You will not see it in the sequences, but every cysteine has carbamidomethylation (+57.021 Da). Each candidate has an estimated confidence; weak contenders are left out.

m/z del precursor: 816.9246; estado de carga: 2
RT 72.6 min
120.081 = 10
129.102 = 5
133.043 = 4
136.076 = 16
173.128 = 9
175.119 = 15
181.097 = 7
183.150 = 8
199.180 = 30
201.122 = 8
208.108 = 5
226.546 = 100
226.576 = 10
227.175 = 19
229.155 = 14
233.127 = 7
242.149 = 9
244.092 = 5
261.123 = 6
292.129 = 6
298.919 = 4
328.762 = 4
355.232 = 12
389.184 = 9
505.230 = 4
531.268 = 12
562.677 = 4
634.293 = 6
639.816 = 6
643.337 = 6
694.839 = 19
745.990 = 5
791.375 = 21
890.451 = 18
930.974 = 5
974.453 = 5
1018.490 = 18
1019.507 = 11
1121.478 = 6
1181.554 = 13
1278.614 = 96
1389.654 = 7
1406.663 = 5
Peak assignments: [(175.119, "y1 +R"), (791.375, "y6"), (890.451, "y7 +V"), (1018.490, "y8 +Q"), (1181.554, "y9 +Y"), (1278.614, "y10 +P"), (639.816, "y10^2"), (1406.663, "y11 +Q"), (227.175, "b2 +LL"), (355.232, "b3 +Q"), (531.268, "y4-NH3"), (1389.654, "y11-NH3"), (694.839, "y11-H2O^2"), (199.180, "a2"), (233.127, "int(PY-CO)"), (242.149, "int(LQ)"), (244.092, "int(NE)"), (261.123, "int(PY)"), (292.129, "int(YQ)"), (389.184, "int(QPY)"), (136.076, "imm(Y)")]
Plausible peptides:
- LLQPYQVNEELMR (prob. 99%)
Mods: none; Elemental formula: C72H117N19O22S; Explained intensity: 60%; Cleavages seen: 7 of 12; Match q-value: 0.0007; Protein match: Ornithine carbamoyltransferase (argF, A0ABX5QQI8); Taxon: Fervidobacterium changbaicum; Precursor neutral mass: 1631.835 Da; Order not shown by the fragments: N8-M12

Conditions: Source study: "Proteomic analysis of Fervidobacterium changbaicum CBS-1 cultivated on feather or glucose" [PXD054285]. Species: Fervidobacterium changbaicum. Conditions of this sample: strain: CBS-1; genome: CP026721. enzyme=trypsin. Acquisition was done on Orbitrap Exploris 480.